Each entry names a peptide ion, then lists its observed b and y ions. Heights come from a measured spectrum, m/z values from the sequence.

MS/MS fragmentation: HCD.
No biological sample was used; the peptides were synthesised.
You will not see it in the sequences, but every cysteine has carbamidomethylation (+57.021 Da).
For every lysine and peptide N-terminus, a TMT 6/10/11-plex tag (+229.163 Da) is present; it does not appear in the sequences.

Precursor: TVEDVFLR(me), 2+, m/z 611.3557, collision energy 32
189.135 0.94 y_1, 302.219 0.03 y_2, 331.218 0.25 b_1, 430.286 0.12 b_2,
449.287 0.05 y_3, 548.355 0.85 y_4, 559.329 0.16 b_3, 663.382 0.14 y_5,
674.356 1.00 b_4, 773.424 0.48 b_5, 792.425 0.10 y_6, 891.493 0.15 y_7,
920.493 0.51 b_6, 1033.577 0.23 b_7

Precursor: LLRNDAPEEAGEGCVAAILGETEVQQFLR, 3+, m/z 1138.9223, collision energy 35
175.119 0.17 y_1, 288.203 0.05 y_2, 306.723 0.02 b_3++, 343.254 0.09 b_1,
363.745 0.02 b_4++, 421.258 0.33 b_5++, 435.271 0.06 y_3, 456.338 0.03 b_2,
456.777 0.03 b_6++, 505.303 0.03 b_7++, 563.330 0.08 y_4, 569.825 0.10 b_8++,
612.439 0.03 b_3, 634.346 0.21 b_9++, 669.864 0.11 b_10++, 691.389 0.13 y_5,
698.375 0.11 b_11++, 762.896 0.29 b_12++, 790.457 0.21 y_6, 791.407 0.22 b_13++,
841.509 0.57 b_5, 871.422 0.67 b_14++, 912.546 0.20 b_6, 919.500 0.10 y_7,
920.957 0.40 b_15++, 956.475 0.63 b_16++, 991.994 0.48 b_17++, 1020.547 0.30 y_8,
1048.536 0.12 b_18++, 1105.078 0.03 b_19++, 1133.589 0.02 b_20++, 1149.590 0.16 y_9,
1206.611 1.00 y_10, 1267.684 0.14 b_9, 1319.695 0.81 y_11, 1338.721 0.09 b_10,
1395.743 0.06 b_11, 1432.779 0.33 y_12, 1503.817 0.32 y_13, 1574.854 0.30 y_14,
1581.807 0.06 b_13, 1673.922 0.06 y_15, 1741.838 0.03 b_14, 1890.974 0.04 y_17,
1911.943 0.02 b_16

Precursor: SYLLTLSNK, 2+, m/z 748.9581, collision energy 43
317.202 0.79 b_1, 376.276 0.34 y_1, 480.266 0.98 b_2, 490.319 0.24 y_2,
577.351 0.52 y_3, 593.350 1.00 b_3, 690.435 0.26 y_4, 706.434 0.58 b_4,
791.482 0.36 y_5, 807.481 0.33 b_5, 904.567 0.22 y_6, 920.565 0.12 b_6,
1007.597 0.06 b_7, 1017.651 0.09 y_7, 1121.640 0.03 b_8, 1180.714 0.04 y_8

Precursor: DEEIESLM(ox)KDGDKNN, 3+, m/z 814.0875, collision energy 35
133.061 0.06 y_1, 345.197 1.00 b_1, 474.240 0.52 b_2, 603.282 0.94 b_3,
604.362 0.79 y_3, 624.851 0.19 y_7++, 698.369 0.04 y_8++, 716.366 0.56 b_4,
719.389 0.08 y_4, 775.413 0.10 b_9++, 776.410 0.83 y_5, 798.427 0.06 y_10++,
832.926 0.15 b_10++, 845.409 0.63 b_5, 891.437 0.19 y_6, 918.951 0.10 b_12++,
932.441 0.35 b_6, 1045.525 0.27 b_7